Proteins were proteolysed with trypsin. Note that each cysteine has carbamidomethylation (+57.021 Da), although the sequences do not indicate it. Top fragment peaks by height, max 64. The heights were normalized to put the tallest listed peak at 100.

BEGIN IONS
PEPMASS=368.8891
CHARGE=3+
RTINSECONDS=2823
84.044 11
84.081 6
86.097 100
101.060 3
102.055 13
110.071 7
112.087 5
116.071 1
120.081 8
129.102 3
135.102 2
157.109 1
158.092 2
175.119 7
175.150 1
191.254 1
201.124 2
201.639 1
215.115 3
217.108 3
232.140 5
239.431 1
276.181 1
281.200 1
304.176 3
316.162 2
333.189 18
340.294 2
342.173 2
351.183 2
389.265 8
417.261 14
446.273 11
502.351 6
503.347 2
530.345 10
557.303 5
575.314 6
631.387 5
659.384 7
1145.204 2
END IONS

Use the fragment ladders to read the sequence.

Precursor record: m/z 368.8891 | charge 3+ | neutral mass 1103.645 Da.

y series, read from the C-terminus, starting from water plus a proton (19.018):
y1 175.119: +156.101 = R
y2 232.140: +57.021 = G
y3 333.189: +101.049 = T
y4 446.273: +113.084 = L/I
y5 575.314: +129.041 = E
Last y -> MH+ (whole peptide): 529.34 = residues not identified by this step

b series | from N-terminus | start H+ (1.007):
b2 304.176: +303.169 = a gap consistent with F + R
b3 417.261: +113.085 = L/I
b4 530.345: +113.084 = L/I
b5 659.384: +129.039 = E

What the steps support is (303.169 Da)LLELTGR; they leave the rest open. Leu and Ile weigh the same, so both are written L.

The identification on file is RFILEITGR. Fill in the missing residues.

303.169: RF, 303.170 by calculation
The peptide's calculated mass is 1103.645 Da.

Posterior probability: 0.99
Ion assignments: 175.119 y1+ +R | 232.140 y2+ +G | 333.189 y3+ +T | 446.273 y4+ +I | 575.314 y5+ +E | 304.176 b2+ +RF | 417.261 b3+ +I | 530.345 b4+ +L | 659.384 b5+ +E | 157.109 y1-H2O+ | 158.092 y1-NH3+ | 215.115 y2-NH3+ | 316.162 y3-NH3+ | 557.303 y5-H2O+ | 276.181 a2+ | 389.265 a3+ | 502.351 a4+ | 631.387 a5+ | 84.044 immonium E-H2O | 86.097 immonium L/I | 102.055 immonium E | 112.087 immonium R-NH3 | 120.081 immonium F | 503.347 a4+ 13C